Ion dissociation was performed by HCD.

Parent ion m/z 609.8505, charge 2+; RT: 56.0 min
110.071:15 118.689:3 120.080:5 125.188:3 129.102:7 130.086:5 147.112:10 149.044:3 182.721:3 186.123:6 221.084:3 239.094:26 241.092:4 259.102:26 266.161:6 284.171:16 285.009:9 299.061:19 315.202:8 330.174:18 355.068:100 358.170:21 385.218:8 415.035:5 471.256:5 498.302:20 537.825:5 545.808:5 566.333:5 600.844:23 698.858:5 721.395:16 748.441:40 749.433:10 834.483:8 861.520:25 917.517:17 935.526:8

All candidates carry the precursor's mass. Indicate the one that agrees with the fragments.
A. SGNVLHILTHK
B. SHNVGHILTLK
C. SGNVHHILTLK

Answer: A

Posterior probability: 0.99
Annotation:
147.112,y1
284.171,y2
385.218,y3
498.302,y4
748.441,y6
861.520,y7
537.825,y9++
566.333,y10++
259.102,b3
358.170,b4
471.256,b5
721.395,b7
834.483,b8
935.526,b9
129.102,y1-H2O
130.086,y1-NH3
266.161,y2-H2O
241.092,b3-H2O
917.517,b9-H2O
330.174,a4
600.844,p-H2O++
110.071,H immonium